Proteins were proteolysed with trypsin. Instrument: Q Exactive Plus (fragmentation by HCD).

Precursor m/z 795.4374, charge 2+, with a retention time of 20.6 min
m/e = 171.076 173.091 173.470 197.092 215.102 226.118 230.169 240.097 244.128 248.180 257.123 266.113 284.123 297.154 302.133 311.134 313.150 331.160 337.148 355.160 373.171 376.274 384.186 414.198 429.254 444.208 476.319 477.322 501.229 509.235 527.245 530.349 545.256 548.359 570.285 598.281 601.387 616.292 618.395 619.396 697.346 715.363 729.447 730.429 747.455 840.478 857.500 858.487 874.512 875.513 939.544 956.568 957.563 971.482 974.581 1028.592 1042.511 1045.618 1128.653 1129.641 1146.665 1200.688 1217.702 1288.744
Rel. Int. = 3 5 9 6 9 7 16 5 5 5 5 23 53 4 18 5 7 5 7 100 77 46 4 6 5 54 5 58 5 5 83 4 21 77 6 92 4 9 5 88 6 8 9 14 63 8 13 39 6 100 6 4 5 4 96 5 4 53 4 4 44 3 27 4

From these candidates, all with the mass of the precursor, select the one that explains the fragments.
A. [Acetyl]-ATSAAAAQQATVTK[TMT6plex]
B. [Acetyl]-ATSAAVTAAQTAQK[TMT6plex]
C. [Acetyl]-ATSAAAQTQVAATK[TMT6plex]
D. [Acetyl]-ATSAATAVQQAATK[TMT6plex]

D, i.e. [Acetyl]-ATSAATAVQQAATK[TMT6plex].

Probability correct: 0.99
Peaks accounted for: {"int. AT": 173.091, "b2-H2O+": 197.092, "b2+": 215.102, "int. AAT-H2O": 226.118, "intact tag": 230.169, "int. AAT": 244.128, "int. QQ": 257.123, "b3-H2O+": 284.123, "b3+": 302.133, "int. TSAA": 331.160, "b4-H2O+": 355.160, "b4+": 373.171, "y1+": 376.274, "b5+": 444.208, "y2+": 477.322, "b6-H2O+": 527.245, "y3-H2O+": 530.349, "b6+": 545.256, "y3+": 548.359, "b7-H2O+": 598.281, "y4-H2O+": 601.387, "b7+": 616.292, "y4+": 619.396, "b8-H2O+": 697.346, "b8+": 715.363, "y5-H2O+": 729.447, "y5-NH3+": 730.429, "y5+": 747.455, "y6-H2O+": 857.500, "y6-NH3+": 858.487, "y6+": 875.513, "y7-H2O+": 956.568, "y7-NH3+": 957.563, "b10+": 971.482, "y7+": 974.581, "y8-NH3+": 1028.592, "b11+": 1042.511, "y8+": 1045.618, "y9-H2O+": 1128.653, "y9-NH3+": 1129.641, "y9+": 1146.665, "y10+": 1217.702, "y11+": 1288.744}